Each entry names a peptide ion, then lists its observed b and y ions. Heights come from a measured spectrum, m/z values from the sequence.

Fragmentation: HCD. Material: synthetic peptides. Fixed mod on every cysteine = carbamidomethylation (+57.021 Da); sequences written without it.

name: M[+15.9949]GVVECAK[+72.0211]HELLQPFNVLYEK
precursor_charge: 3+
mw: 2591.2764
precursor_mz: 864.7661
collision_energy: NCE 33
mz: [147.113,205.064,276.155,304.133,403.201,439.219,505.271,532.244,552.303,651.371,765.414,815.435,840.908,912.483,915.493,951.012,1009.535,1137.594,1223.128,1250.678,1363.762,1492.805,1629.864]
height: [14,49,12,100,11,29,8,3,26,8,13,5,3,7,2,2,84,13,3,16,10,8,8]
ann: ["y(1)","b(2)","y(2)","b(3)","b(4)","y(3)","y(8)++","b(5)","y(4)","y(5)","y(6)","y(13)++","b(14)++","y(7)","y(14)++","y(15)++","y(8)","y(9)","y(20)++","y(10)","y(11)","y(12)","y(13)"]

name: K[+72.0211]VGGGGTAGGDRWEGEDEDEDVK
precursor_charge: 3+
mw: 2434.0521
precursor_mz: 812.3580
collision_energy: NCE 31
mz: [147.113,246.181,300.192,303.142,350.685,357.213,361.208,379.196,414.235,471.256,490.251,528.278,605.278,629.325,636.310,700.362,700.831,734.320,753.821,793.863,811.334,839.845,849.347,851.377,868.356,903.874,915.898,929.432,954.398,973.412,978.390,982.909,1011.420,1035.411,1039.930,1068.441,1095.446,1117.975,1271.613,1350.533,1400.655,1506.634,1678.683,1735.704]
height: [20,36,23,1,1,7,5,1,2,1,7,1,3,1,1,1,1,9,2,1,1,1,3,1,2,3,1,1,1,2,1,2,5,3,7,100,1,11,1,1,1,2,1,1]
ann: ["y(1)","y(2)","b(2)","y(5)++","b(8)++","b(3)","y(3)","b(9)++","b(4)","b(5)","y(4)","b(6)","y(5)","b(7)","b(13)++","b(8)","b(14)++","y(6)","y(12)++","b(16)++","y(13)++","y(14)++","y(7)","b(17)++","y(15)++","y(16)++","b(18)++","b(11)","y(17)++","b(19)++","y(8)","y(18)++","y(19)++","y(9)","y(20)++","y(21)++","b(21)++","y(22)++","b(13)","y(11)","b(14)","y(12)","y(14)","y(15)"]

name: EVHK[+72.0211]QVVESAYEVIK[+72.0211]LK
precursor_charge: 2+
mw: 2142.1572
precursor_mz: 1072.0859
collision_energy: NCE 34
mz: [147.113,229.118,260.197,366.177,460.313,566.293,573.397,672.465,694.352,793.420,801.508,892.489,1021.531,1108.563,1122.641,1179.600,1251.683,1342.664,1350.751,1449.820,1471.706]
height: [31,13,37,100,73,35,39,19,61,39,17,25,14,12,19,13,19,13,21,11,22]
ann: ["y(1)","b(2)","y(2)","b(3)","y(3)","b(4)","y(4)","y(5)","b(5)","b(6)","y(6)","b(7)","b(8)","b(9)","y(9)","b(10)","y(10)","b(11)","y(11)","y(12)","b(12)"]

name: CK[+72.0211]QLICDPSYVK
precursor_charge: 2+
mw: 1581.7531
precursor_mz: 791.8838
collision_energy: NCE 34
mz: [147.113,246.181,409.245,489.213,496.277,593.329,602.297,708.356]
height: [26,12,9,6,7,100,3,9]
ann: ["y(1)","y(2)","y(3)","b(3)","y(4)","y(5)","b(4)","y(6)"]

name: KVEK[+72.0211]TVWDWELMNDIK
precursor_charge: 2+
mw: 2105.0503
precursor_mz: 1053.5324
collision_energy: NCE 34
mz: [147.113,228.171,260.197,357.213,375.224,489.267,557.329,620.307,658.377,733.391,757.445,862.434,943.525,1048.513,1058.552,1163.540,1244.631,1349.620,1373.674,1448.688,1486.758,1549.736,1749.852]
height: [100,12,76,41,24,61,41,64,25,61,44,30,29,63,49,55,26,91,32,35,16,34,11]
ann: ["y(1)","b(2)","y(2)","b(3)","y(3)","y(4)","b(4)","y(5)","b(5)","y(6)","b(6)","y(7)","b(7)","y(8)","b(8)","y(9)","b(9)","y(10)","b(10)","y(11)","b(11)","y(12)","y(13)"]

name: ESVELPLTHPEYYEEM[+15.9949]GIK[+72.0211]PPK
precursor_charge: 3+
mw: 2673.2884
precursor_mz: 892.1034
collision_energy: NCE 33
mz: [147.113,171.113,217.082,244.166,271.171,316.150,341.218,445.193,541.334,711.440,858.475,903.424,987.518,1059.017,1115.559,1116.561,1279.624,1668.783]
height: [16,4,10,22,2,14,100,7,17,6,4,5,3,19,3,6,29,12]
ann: ["y(1)","y(3)++","b(2)","y(2)","y(4)++","b(3)","y(3)","b(4)","y(4)","y(6)","y(7)","y(14)++","y(8)","y(17)++","y(18)++","y(9)","y(10)","y(13)"]

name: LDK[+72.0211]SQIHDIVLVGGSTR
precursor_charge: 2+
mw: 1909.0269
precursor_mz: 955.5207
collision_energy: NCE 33
mz: [175.119,229.118,276.167,363.199,420.220,429.234,477.242,505.251,516.266,576.310,577.320,611.327,633.862,644.325,689.394,697.891,741.407,757.409,788.462,841.465,894.468,898.979,901.547,1009.495,1016.573,1122.579,1153.632,1221.647,1266.716,1334.731,1394.775,1433.800,1481.807,1681.923]
height: [9,4,3,2,6,30,51,2,10,25,14,1,3,14,36,1,7,6,30,19,11,5,40,21,55,13,100,12,34,8,9,5,15,1]
ann: ["y(1)","b(2)","y(2)","y(3)","y(4)","b(3)","y(5)","b(8)++","b(4)","y(6)","y(11)++","b(10)++","y(12)++","b(5)","y(7)","y(13)++","y(14)++","b(6)","y(8)","y(15)++","b(7)","y(16)++","y(9)","b(8)","y(10)","b(9)","y(11)","b(10)","y(12)","b(11)","y(13)","b(12)","y(14)","y(15)"]

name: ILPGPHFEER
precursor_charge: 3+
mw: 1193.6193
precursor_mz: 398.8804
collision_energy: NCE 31
mz: [175.119,227.175,290.640,304.162,359.169,407.696,433.204,436.206,484.733,541.275,580.273,717.331,814.384,871.406]
height: [12,13,2,11,10,20,4,27,100,2,13,7,4,9]
ann: ["y(1)","b(2)","y(4)++","y(2)","y(5)++","y(6)++","y(3)","y(7)++","y(8)++","y(9)++","y(4)","y(5)","y(6)","y(7)"]

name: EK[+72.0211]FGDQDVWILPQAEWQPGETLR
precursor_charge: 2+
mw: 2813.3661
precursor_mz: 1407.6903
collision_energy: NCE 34
mz: [175.119,288.203,330.166,389.251,477.234,575.315,649.283,672.367,800.426,892.368,986.505,1115.548,1186.585,1290.600,1411.696,1524.781,1637.865,1823.944]
height: [16,3,14,8,5,3,3,54,8,6,17,8,8,4,100,36,10,8]
ann: ["y(1)","y(2)","b(2)","y(3)","b(3)","y(5)","b(5)","y(6)","y(7)","b(7)","y(8)","y(9)","y(10)","b(10)","y(12)","y(13)","y(14)","y(15)"]

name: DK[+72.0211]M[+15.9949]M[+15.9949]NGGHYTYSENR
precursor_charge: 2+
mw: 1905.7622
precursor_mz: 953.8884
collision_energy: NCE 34
mz: [175.119,289.162,316.150,418.204,463.186,505.237,535.239,592.260,668.300,769.348,932.411,1069.470,1126.491,1183.513]
height: [27,58,67,16,41,55,5,20,49,87,76,28,27,100]
ann: ["y(1)","y(2)","b(2)","y(3)","b(3)","y(4)","y(8)++","y(10)++","y(5)","y(6)","y(7)","y(8)","y(9)","y(10)"]